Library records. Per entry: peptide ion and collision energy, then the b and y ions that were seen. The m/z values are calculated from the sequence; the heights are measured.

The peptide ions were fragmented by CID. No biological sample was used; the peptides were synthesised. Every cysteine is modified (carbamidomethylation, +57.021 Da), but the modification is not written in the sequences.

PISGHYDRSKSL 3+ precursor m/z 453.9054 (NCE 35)
132.102;1 "y1"
174.118;1 "y3(2+)"
211.144;7 "b2"
219.134;2 "y2"
246.632;1 "b5(2+)"
295.685;2 "y5(2+)"
298.176;1 "b3"
328.164;1 "b6(2+)"
347.229;1 "y3"
353.198;1 "y6(2+)"
355.198;1 "b4"
385.677;1 "b7(2+)"
434.261;1 "y4"
434.730;4 "y7(2+)"
463.728;1 "b8(2+)"
492.257;3 "b5"
503.259;7 "y8(2+)"
507.244;1 "b9(2+)"
531.770;6 "y9(2+)"
571.291;11 "b10(2+)"
575.286;100 "y10(2+)"
590.362;1 "y5"
614.807;7 "b11(2+)"
631.828;21 "y11(2+)"
655.320;1 "b6"
705.389;2 "y6"
770.347;1 "b7"
868.452;2 "y7"
1005.511;1 "y8"
1013.480;1 "b9"
1062.533;1 "y9"
1149.565;1 "y10"

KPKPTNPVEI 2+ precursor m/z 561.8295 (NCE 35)
226.155;7 "b2"
261.145;4 "y2"
333.700;1 "b6(2+)"
354.250;3 "b3"
360.213;1 "y3"
382.227;7 "b7(2+)"
431.761;19 "b8(2+)"
449.256;3 "y8(2+)"
451.303;2 "b4"
457.266;8 "y4"
496.282;100 "b9(2+)"
497.782;5 "y9(2+)"
552.350;16 "b5"
571.309;1 "y5"
666.393;13 "b6"
672.356;1 "y6"
763.446;1 "b7"
769.409;5 "y7"
862.515;29 "b8"
897.504;6 "y8"
991.557;3 "b9"
994.557;4 "y9"

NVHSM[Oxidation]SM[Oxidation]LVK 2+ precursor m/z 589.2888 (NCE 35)
214.119;3 "b2"
246.181;2 "y2"
293.126;1 "b5(2+)"
297.170;1 "y5(2+)"
351.178;8 "b3"
359.265;2 "y3"
410.160;2 "b7(2+)"
414.204;1 "y7(2+)"
438.210;3 "b4"
466.702;4 "b8(2+)"
482.733;100 "y8(2+)"
506.301;3 "y4"
516.236;7 "b9(2+)"
532.267;7 "y9(2+)"
593.333;2 "y5"
672.277;1 "b6"
740.368;5 "y6"
819.312;3 "b7"
827.400;26 "y7"
932.396;6 "b8"
964.459;16 "y8"
1031.465;14 "b9"